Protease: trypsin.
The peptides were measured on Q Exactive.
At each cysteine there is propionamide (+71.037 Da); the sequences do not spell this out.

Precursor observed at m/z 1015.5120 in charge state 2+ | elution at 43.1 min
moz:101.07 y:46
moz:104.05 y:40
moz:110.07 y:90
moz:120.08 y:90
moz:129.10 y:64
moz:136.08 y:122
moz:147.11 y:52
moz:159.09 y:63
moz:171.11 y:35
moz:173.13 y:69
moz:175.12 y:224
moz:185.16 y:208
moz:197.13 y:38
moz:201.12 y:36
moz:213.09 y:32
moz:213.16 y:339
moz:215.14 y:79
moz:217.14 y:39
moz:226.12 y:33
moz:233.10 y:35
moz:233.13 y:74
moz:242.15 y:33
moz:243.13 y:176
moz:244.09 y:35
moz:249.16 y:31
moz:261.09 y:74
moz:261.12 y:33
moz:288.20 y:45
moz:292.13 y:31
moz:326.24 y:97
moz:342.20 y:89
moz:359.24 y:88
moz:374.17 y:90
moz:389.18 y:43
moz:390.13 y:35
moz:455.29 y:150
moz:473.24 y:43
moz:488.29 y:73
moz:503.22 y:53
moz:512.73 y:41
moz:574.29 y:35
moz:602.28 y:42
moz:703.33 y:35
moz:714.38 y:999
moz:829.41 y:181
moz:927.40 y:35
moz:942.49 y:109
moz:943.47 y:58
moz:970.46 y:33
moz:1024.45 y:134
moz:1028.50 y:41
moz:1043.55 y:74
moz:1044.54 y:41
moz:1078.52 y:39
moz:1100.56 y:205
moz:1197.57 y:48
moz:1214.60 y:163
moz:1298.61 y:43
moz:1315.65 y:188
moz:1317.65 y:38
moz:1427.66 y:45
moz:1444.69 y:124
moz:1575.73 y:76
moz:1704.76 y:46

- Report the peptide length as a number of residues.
  A total of 18 residues.

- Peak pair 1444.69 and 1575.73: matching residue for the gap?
  Between the peaks lies a gap of 131.04, matching methionine (M), for which the residue mass is 131.04.

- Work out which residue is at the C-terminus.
  Arginine (R).

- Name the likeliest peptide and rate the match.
  LVIEMETNGTIDPEEAIR, 99%

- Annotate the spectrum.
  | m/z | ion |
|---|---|
| 104.05 | immonium M |
| 175.12 | y1 |
| 185.16 | a2 |
| 197.13 | internal-TI-H2O |
| 213.09 | internal-DP |
| 213.16 | b2 |
| 215.14 | internal-TI |
| 233.10 | internal-EM-CO |
| 243.13 | internal-IE |
| 261.09 | internal-EM |
| 288.20 | y2 |
| 326.24 | b3 |
| 342.20 | internal-VIE |
| 359.24 | y3 |
| 374.17 | internal-IEM |
| 390.13 | internal-EME |
| 455.29 | b4 |
| 488.29 | y4 |
| 503.22 | internal-IEME |
| 714.38 | y6 |
| 829.41 | y7 |
| 942.49 | y8 |
| 970.46 | b9-NH3 |
| 1100.56 | y10 |
| 1197.57 | y11-NH3 |
| 1214.60 | y11 |
| 1315.65 | y12 |
| 1427.66 | y13-NH3 |
| 1444.69 | y13 |
| 1575.73 | y14 |